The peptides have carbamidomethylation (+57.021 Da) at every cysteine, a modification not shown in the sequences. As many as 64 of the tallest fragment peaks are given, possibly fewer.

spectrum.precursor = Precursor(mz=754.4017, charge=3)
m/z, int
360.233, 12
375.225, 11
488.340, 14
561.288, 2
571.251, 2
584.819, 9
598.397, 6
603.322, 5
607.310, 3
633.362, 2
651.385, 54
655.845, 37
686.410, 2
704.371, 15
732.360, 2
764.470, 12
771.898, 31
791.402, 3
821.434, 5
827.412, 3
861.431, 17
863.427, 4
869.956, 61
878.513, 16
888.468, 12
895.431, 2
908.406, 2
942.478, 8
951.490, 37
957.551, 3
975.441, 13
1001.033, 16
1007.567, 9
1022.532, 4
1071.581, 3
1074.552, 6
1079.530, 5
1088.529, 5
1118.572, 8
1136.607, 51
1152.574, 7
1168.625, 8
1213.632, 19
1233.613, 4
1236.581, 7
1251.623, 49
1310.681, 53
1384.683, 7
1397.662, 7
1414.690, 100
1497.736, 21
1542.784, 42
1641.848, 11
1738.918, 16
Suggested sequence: LFVYPVKYDEENIYISIR, probability 0.99
PTMs: none; Precursor error: +2.3 ppm; Matched intensity: 69%; Bonds covered: 13 of 17; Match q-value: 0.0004; Residues the ladder does not order: Y14-R18
Peak labels:
  360.233 b3
  651.385 y5
  732.360 internal PVKYDE
  764.470 y6
  771.898 y12++
  821.434 y13++
  861.431 y14-NH3++
  869.956 y14++
  878.513 y7
  942.478 y15-H2O++
  951.490 y15++
  1001.033 y16++
  1007.567 y8
  1074.552 y17++
  1118.572 y9-H2O
  1136.607 y9
  1233.613 y10-H2O
  1251.623 y10
  1397.662 y11-NH3
  1414.690 y11
  1497.736 b12
  1542.784 y12
  1641.848 y13
  1738.918 y14

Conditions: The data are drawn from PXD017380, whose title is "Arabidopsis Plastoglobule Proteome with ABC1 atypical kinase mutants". Derived from Arabidopsis thaliana. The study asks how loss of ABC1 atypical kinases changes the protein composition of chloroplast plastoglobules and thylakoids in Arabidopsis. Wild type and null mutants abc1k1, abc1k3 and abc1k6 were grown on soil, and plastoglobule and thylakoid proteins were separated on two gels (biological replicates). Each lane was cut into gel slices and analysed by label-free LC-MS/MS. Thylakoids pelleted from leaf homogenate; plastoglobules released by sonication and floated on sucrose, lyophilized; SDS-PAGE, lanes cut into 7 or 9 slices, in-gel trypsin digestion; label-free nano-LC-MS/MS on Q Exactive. Sample details: strain: Col-0; time: 2.5 weeks growth; medium: soil, 16 hour photoperiod. Proteins were digested with trypsin. Run on Q Exactive.